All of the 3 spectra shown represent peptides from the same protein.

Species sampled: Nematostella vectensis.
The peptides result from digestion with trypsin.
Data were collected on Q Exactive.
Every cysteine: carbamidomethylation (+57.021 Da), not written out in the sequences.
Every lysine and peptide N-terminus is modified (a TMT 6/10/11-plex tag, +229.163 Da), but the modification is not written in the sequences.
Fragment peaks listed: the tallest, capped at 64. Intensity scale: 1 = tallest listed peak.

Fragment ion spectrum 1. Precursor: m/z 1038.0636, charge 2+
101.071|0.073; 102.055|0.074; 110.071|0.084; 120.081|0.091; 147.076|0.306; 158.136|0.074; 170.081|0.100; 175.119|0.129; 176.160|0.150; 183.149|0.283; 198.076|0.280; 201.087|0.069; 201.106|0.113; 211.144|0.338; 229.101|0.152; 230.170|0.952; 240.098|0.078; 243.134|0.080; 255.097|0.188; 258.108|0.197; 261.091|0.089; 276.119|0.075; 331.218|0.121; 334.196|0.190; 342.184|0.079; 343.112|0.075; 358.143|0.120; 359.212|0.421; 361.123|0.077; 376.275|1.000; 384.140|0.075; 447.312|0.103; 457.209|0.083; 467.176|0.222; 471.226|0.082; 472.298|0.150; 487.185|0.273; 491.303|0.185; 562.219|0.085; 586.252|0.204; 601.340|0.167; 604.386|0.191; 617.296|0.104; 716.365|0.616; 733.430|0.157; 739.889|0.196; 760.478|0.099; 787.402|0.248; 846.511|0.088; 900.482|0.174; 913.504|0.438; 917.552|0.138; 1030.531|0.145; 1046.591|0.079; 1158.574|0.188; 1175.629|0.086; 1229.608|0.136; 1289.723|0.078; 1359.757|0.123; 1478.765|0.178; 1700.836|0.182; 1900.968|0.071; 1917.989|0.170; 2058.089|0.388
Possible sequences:
1) ELEDALEEAIELDK [firm]
Peak annotations:
101.071|0.073 [unknown]; 102.055|0.074 [imm(E)]; 110.071|0.084 [unknown]; 120.081|0.091 [unknown]; 147.076|0.306 [unknown]; 158.136|0.074 [unknown]; 170.081|0.100 [unknown]; 175.119|0.129 [unknown]; 176.160|0.150 [unknown]; 183.149|0.283 [unknown]; 198.076|0.280 [unknown]; 201.087|0.069 [unknown]; 201.106|0.113 [unknown]; 211.144|0.338 [unknown]; 229.101|0.152 [unknown]; 230.170|0.952 [cleaved tag]; 240.098|0.078 [unknown]; 243.134|0.080 [unknown]; 255.097|0.188 [unknown]; 258.108|0.197 [unknown]; 261.091|0.089 [unknown]; 276.119|0.075 [unknown]; 331.218|0.121 [a1]; 334.196|0.190 [unknown]; 342.184|0.079 [unknown]; 343.112|0.075 [unknown]; 358.143|0.120 [unknown]; 359.212|0.421 [b1]; 361.123|0.077 [unknown]; 376.275|1.000 [y1]; 384.140|0.075 [unknown]; 447.312|0.103 [unknown]; 457.209|0.083 [unknown]; 467.176|0.222 [unknown]; 471.226|0.082 [unknown]; 472.298|0.150 [b2]; 487.185|0.273 [unknown]; 491.303|0.185 [y2]; 562.219|0.085 [unknown]; 586.252|0.204 [unknown]; 601.340|0.167 [b3]; 604.386|0.191 [y3]; 617.296|0.104 [unknown]; 716.365|0.616 [b4]; 733.430|0.157 [y4]; 739.889|0.196 [unknown]; 760.478|0.099 [unknown]; 787.402|0.248 [b5]; 846.511|0.088 [y5]; 900.482|0.174 [b6]; 913.504|0.438 [unknown]; 917.552|0.138 [y6]; 1030.531|0.145 [unknown]; 1046.591|0.079 [y7]; 1158.574|0.188 [b8]; 1175.629|0.086 [y8]; 1229.608|0.136 [b9]; 1289.723|0.078 [unknown]; 1359.757|0.123 [y10]; 1478.765|0.178 [unknown]; 1700.836|0.182 [unknown]; 1900.968|0.071 [unknown]; 1917.989|0.170 [unknown]; 2058.089|0.388 [unknown]

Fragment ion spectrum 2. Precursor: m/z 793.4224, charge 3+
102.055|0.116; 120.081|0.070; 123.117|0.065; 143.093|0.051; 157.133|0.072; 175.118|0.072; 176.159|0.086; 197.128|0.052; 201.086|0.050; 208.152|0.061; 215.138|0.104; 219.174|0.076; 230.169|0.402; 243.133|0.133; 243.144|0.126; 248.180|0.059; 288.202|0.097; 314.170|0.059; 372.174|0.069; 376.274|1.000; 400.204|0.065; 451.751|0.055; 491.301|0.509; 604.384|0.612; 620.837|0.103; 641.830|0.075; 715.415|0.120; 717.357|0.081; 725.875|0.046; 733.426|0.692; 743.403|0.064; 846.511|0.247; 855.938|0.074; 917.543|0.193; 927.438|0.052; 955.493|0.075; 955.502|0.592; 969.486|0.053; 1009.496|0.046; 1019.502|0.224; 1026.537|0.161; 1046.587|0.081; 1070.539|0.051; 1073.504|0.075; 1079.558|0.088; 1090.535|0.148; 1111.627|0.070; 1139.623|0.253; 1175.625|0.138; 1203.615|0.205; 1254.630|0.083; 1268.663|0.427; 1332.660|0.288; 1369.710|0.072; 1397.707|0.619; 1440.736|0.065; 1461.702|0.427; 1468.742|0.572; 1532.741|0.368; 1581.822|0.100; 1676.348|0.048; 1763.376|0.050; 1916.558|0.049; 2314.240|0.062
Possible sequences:
1) M(+15.99)RELEDALEEAIELDK [firm]
Peak annotations:
102.055|0.116 [imm(E)]; 120.081|0.070 [unknown]; 123.117|0.065 [unknown]; 143.093|0.051 [unknown]; 157.133|0.072 [unknown]; 175.118|0.072 [unknown]; 176.159|0.086 [unknown]; 197.128|0.052 [unknown]; 201.086|0.050 [int. EA]; 208.152|0.061 [unknown]; 215.138|0.104 [int. EL-CO]; 219.174|0.076 [unknown]; 230.169|0.402 [cleaved tag]; 243.133|0.133 [int. EL]; 243.144|0.126 [unknown]; 248.180|0.059 [unknown]; 288.202|0.097 [unknown]; 314.170|0.059 [int. ALE]; 372.174|0.069 [int. ELE]; 376.274|1.000 [y1]; 400.204|0.065 [unknown]; 451.751|0.055 [unknown]; 491.301|0.509 [y2]; 604.384|0.612 [y3]; 620.837|0.103 [unknown]; 641.830|0.075 [unknown]; 715.415|0.120 [y4-H2O]; 717.357|0.081 [unknown]; 725.875|0.046 [unknown]; 733.426|0.692 [y4]; 743.403|0.064 [unknown]; 846.511|0.247 [y5]; 855.938|0.074 [unknown]; 917.543|0.193 [y6]; 927.438|0.052 [unknown]; 955.493|0.075 [unknown]; 955.502|0.592 [b6-CH4SO]; 969.486|0.053 [unknown]; 1009.496|0.046 [unknown]; 1019.502|0.224 [b6]; 1026.537|0.161 [b7-CH4SO]; 1046.587|0.081 [y7]; 1070.539|0.051 [unknown]; 1073.504|0.075 [b7-NH3]; 1079.558|0.088 [unknown]; 1090.535|0.148 [b7]; 1111.627|0.070 [unknown]; 1139.623|0.253 [b8-CH4SO]; 1175.625|0.138 [y8]; 1203.615|0.205 [b8]; 1254.630|0.083 [unknown]; 1268.663|0.427 [b9-CH4SO]; 1332.660|0.288 [b9]; 1369.710|0.072 [unknown]; 1397.707|0.619 [b10-CH4SO]; 1440.736|0.065 [unknown]; 1461.702|0.427 [b10]; 1468.742|0.572 [b11-CH4SO]; 1532.741|0.368 [b11]; 1581.822|0.100 [b12-CH4SO]; 1676.348|0.048 [unknown]; 1763.376|0.050 [unknown]; 1916.558|0.049 [unknown]; 2314.240|0.062 [unknown]

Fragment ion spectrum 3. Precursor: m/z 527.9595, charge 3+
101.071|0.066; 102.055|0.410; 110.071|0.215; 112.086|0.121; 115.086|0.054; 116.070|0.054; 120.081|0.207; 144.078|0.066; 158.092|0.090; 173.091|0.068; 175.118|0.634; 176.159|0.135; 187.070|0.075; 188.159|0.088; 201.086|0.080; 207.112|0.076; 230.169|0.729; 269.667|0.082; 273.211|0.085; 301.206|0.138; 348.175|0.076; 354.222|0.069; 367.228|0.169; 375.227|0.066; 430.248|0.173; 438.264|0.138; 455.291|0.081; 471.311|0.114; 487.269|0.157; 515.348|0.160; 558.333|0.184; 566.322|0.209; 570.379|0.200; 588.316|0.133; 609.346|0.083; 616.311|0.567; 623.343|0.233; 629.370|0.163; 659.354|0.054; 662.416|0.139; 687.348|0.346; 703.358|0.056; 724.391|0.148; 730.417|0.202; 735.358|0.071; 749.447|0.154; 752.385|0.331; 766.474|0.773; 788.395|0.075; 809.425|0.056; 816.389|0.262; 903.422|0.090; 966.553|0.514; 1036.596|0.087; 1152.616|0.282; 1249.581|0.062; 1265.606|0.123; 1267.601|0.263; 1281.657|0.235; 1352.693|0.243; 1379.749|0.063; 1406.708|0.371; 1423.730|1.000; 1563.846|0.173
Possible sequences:
1) AEGEAESFKR [firm]
Peak annotations:
101.071|0.066 [unknown]; 102.055|0.410 [imm(E)]; 110.071|0.215 [unknown]; 112.086|0.121 [imm(R-NH3)]; 115.086|0.054 [unknown]; 116.070|0.054 [unknown]; 120.081|0.207 [imm(F)]; 144.078|0.066 [unknown]; 158.092|0.090 [y1-NH3]; 173.091|0.068 [int. EA-CO]; 175.118|0.634 [y1]; 176.159|0.135 [unknown]; 187.070|0.075 [int. EG]; 188.159|0.088 [unknown]; 201.086|0.080 [int. EA]; 207.112|0.076 [unknown]; 230.169|0.729 [cleaved tag]; 269.667|0.082 [unknown]; 273.211|0.085 [a1]; 301.206|0.138 [b1]; 348.175|0.076 [unknown]; 354.222|0.069 [unknown]; 367.228|0.169 [unknown]; 375.227|0.066 [y4-NH3^2]; 430.248|0.173 [b2]; 438.264|0.138 [unknown]; 455.291|0.081 [unknown]; 471.311|0.114 [unknown]; 487.269|0.157 [b3]; 515.348|0.160 [y2-NH3]; 558.333|0.184 [unknown]; 566.322|0.209 [unknown]; 570.379|0.200 [unknown]; 588.316|0.133 [a4]; 609.346|0.083 [unknown]; 616.311|0.567 [b4]; 623.343|0.233 [unknown]; 629.370|0.163 [unknown]; 659.354|0.054 [a5]; 662.416|0.139 [y3-NH3]; 687.348|0.346 [b5]; 703.358|0.056 [unknown]; 724.391|0.148 [unknown]; 730.417|0.202 [unknown]; 735.358|0.071 [unknown]; 749.447|0.154 [y4-NH3]; 752.385|0.331 [unknown]; 766.474|0.773 [y4]; 788.395|0.075 [a6]; 809.425|0.056 [unknown]; 816.389|0.262 [b6]; 903.422|0.090 [b7]; 966.553|0.514 [y6]; 1036.596|0.087 [unknown]; 1152.616|0.282 [y8]; 1249.581|0.062 [unknown]; 1265.606|0.123 [unknown]; 1267.601|0.263 [unknown]; 1281.657|0.235 [y9]; 1352.693|0.243 [unknown]; 1379.749|0.063 [unknown]; 1406.708|0.371 [unknown]; 1423.730|1.000 [unknown]; 1563.846|0.173 [unknown]

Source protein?
Tropomyosin (NEMVEDRAFT_v1g210012, A7SC63).

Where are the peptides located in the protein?
AEGEAESFKR (45-54), MRELEDALEEAIELDK (105-120), ELEDALEEAIELDK (107-120).

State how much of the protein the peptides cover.
Of 281 residues, they cover 26 (9%).